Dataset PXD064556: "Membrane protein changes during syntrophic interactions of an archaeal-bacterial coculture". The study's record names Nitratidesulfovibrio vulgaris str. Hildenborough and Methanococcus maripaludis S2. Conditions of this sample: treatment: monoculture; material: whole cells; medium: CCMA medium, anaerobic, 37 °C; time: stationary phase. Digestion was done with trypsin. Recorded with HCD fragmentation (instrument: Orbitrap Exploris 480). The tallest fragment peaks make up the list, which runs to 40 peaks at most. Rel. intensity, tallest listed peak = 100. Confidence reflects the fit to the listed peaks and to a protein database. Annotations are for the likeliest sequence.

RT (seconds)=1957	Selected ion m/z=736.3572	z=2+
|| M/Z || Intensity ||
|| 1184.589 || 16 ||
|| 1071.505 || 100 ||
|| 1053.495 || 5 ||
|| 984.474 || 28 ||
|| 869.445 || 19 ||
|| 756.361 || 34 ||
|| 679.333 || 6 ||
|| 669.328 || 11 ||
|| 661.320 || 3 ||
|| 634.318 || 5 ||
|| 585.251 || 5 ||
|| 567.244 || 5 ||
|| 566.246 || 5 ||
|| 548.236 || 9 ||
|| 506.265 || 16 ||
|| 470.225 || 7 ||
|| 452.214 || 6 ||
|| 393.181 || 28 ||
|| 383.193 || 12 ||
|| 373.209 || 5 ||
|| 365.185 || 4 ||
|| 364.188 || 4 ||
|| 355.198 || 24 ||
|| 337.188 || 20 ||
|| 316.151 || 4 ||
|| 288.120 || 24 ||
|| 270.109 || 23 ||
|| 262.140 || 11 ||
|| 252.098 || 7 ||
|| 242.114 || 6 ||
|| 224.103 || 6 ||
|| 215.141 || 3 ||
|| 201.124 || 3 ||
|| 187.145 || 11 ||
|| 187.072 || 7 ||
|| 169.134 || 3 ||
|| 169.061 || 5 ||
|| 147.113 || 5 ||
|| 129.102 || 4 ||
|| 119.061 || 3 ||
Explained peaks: 129.10 -> y1-H2O, 147.11 -> y1, 169.06 -> b2-H2O, 187.07 -> b2, 187.15 -> internal-TI-CO, 201.12 -> internal-IS, 215.14 -> internal-TI, 262.14 -> y2, 270.11 -> b3-H2O, 288.12 -> b3, 316.15 -> internal-ISD, 364.19 -> internal-ISY, 383.19 -> b4-H2O, 393.18 -> y3, 470.23 -> b5-H2O, 506.27 -> y4, 585.25 -> b6-H2O, 634.32 -> y11-H2O(2+), 669.33 -> y5, 756.36 -> y6, 869.45 -> y7, 984.47 -> y8, 1053.50 -> y9-H2O, 1071.51 -> y9, 1184.59 -> y10
Plausible peptides:
- EGTISDISYIMDK: confident, 99%
Mods: none; Chemical formula: C63H102N14O24S; Backbone bonds with an ion: 11 of 12; From protein: Small ribosomal subunit protein uS5 (rps5, Q6LXD3); Protein positions: 28-40; Precursor neutral mass: 1470.700 Da; Order not fixed by the main ion series: E1-G2